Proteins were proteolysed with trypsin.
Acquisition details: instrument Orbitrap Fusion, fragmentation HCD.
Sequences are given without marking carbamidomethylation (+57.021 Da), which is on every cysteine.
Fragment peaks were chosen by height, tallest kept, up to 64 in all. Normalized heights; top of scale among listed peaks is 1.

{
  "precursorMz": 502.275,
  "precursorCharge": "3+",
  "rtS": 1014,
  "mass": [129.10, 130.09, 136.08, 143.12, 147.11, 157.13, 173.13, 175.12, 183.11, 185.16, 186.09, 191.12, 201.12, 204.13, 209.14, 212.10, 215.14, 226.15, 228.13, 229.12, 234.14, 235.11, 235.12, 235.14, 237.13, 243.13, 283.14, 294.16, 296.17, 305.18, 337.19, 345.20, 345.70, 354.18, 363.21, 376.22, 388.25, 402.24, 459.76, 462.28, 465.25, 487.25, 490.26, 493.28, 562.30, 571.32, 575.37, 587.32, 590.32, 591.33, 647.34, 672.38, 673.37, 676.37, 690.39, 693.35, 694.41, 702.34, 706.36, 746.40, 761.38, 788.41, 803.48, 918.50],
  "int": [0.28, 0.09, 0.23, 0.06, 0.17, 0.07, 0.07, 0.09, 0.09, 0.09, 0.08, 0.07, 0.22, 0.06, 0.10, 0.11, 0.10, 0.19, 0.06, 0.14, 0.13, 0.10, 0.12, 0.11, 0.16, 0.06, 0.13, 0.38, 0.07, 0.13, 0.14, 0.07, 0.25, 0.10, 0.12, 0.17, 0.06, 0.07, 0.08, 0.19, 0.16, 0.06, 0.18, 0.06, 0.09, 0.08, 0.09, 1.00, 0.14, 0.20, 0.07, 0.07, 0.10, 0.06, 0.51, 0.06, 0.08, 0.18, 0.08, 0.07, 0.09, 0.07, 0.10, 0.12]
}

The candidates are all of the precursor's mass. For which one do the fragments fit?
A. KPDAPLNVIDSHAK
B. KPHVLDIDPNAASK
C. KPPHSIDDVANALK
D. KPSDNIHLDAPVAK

B fits best.

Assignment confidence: almost certain
Labelled peaks: 129.10 is y1-H2O; 130.09 is y1-NH3; 147.11 is y1; 186.09 is int(NA); 201.12 is int(LD-CO); 209.14 is int(HV-CO); 212.10 is int(PN); 226.15 is b2; 229.12 is int(LD); 234.14 is y2; 235.12 is int(PH); 237.13 is int(HV); 283.14 is int(PNA); 294.16 is y6^2; 305.18 is y3; 337.19 is b6-NH3^2; 345.20 is b3-H2O; 345.70 is b6^2; 354.18 is int(PNAA); 363.21 is b3; 376.22 is y4; 402.24 is b7^2; 459.76 is b8^2; 462.28 is b4; 465.25 is int(HVLD); 490.26 is y5; 562.30 is int(PHVLD); 575.37 is b5; 587.32 is y6; 672.38 is b6-H2O; 673.37 is b6-NH3; 690.39 is b6; 702.34 is y7; 803.48 is b7; 918.50 is b8